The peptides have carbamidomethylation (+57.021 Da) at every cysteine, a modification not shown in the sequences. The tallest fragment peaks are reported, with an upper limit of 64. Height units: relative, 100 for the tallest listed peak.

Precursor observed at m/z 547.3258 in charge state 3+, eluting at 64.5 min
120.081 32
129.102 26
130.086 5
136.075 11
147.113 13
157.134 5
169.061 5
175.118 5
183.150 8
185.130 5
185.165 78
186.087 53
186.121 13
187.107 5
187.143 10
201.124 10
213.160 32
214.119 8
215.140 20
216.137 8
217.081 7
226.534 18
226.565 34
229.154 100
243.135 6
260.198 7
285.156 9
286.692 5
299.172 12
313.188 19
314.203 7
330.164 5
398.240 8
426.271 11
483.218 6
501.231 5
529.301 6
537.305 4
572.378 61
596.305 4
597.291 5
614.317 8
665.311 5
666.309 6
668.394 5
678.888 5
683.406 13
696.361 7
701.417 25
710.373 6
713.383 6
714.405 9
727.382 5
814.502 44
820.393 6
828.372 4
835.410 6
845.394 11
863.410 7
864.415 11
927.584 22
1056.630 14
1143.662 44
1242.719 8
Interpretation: VLANVSEIIEPSKIK (prob. 0.99)
Formula: C74H130N18O23
Error: -0.0 ppm
Explained intensity: 61%
Source protein: MBL fold metallo-hydrolase (CBS1_00610, A0ABX5QPN6)
Protein positions: 61-75
Organism: Fervidobacterium changbaicum
Stretches of unproven order: V1-L2, P11-K13
Assignments:
m/z 147.113: y1+
m/z 260.198: y2+
m/z 572.378: y5+
m/z 286.692: y5++
m/z 701.417: y6+
m/z 814.502: y7+
m/z 927.584: y8+
m/z 1056.630: y9+
m/z 1143.662: y10+
m/z 1242.719: y11+
m/z 678.888: y12++
m/z 714.405: y13++
m/z 213.160: b2+
m/z 398.240: b4+
m/z 713.383: b7+
m/z 129.102: y1-H2O+
m/z 130.086: y1-NH3+
m/z 683.406: y6-H2O+
m/z 696.361: b7-NH3+
m/z 185.165: a2+
m/z 157.134: internal LA-CO
m/z 185.130: internal LA
m/z 186.087: internal AN
m/z 187.107: internal VS
m/z 214.119: internal NV
m/z 215.140: internal EI-CO
m/z 217.081: internal SE
m/z 243.135: internal EI
m/z 285.156: internal ANV
m/z 299.172: internal LAN
m/z 313.188: internal PSK
m/z 330.164: internal SEI
m/z 426.271: internal PSKI

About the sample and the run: Taxonomy: Fervidobacterium changbaicum. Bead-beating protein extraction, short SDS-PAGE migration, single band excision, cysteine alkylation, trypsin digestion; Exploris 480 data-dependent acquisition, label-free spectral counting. Sample conditions: strain: CBS-1; genome: CP026721. Proteins were digested with trypsin. Data acquired on Orbitrap Exploris 480.